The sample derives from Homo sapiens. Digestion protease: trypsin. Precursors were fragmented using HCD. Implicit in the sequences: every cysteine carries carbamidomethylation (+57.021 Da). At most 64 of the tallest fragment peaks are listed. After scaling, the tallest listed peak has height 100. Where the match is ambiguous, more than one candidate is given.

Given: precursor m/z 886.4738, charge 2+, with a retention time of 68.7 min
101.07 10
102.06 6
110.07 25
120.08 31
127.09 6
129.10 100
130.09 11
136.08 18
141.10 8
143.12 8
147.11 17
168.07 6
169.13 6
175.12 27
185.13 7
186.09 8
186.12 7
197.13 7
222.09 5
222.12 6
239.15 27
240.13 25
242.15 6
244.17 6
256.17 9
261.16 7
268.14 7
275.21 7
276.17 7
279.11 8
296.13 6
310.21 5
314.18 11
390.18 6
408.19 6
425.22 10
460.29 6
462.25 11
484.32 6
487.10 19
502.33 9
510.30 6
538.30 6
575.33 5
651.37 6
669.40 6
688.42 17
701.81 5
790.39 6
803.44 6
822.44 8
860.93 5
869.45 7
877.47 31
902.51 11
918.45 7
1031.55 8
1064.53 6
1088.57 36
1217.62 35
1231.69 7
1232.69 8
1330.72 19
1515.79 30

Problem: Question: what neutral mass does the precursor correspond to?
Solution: 1770.933 Da [(m/z − 1.00728) × 2].

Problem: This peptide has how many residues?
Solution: The peptide is 16 residues long.

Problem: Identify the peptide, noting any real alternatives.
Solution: QKGQIEGEVDLIGMVR (prob. 0.99)

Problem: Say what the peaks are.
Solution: 101.07 -> a1, 102.06 -> E immonium, 175.12 -> y1, 186.09 -> int GQ, 186.12 -> int KG, 239.15 -> b2-H2O, 240.13 -> b2-NH3, 242.15 -> int QI, 314.18 -> b3, 425.22 -> b4-NH3, 462.25 -> y4, 538.30 -> b5-NH3, 575.33 -> y5, 688.42 -> y6, 803.44 -> y7, 822.44 -> y15++, 877.47 -> precursor-H2O++, 902.51 -> y8, 1031.55 -> y9, 1088.57 -> y10, 1217.62 -> y11, 1330.72 -> y12, 1515.79 -> y14

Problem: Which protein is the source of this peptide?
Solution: Surfeit locus protein 1 (SURF1, Q15526), residues 193 to 208.

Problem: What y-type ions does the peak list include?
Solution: y1, y4, y5, y6, y7, y8, y9, y10, y11, y12, y14 and y15.

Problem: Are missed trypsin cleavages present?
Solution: 1 left uncut: after K2.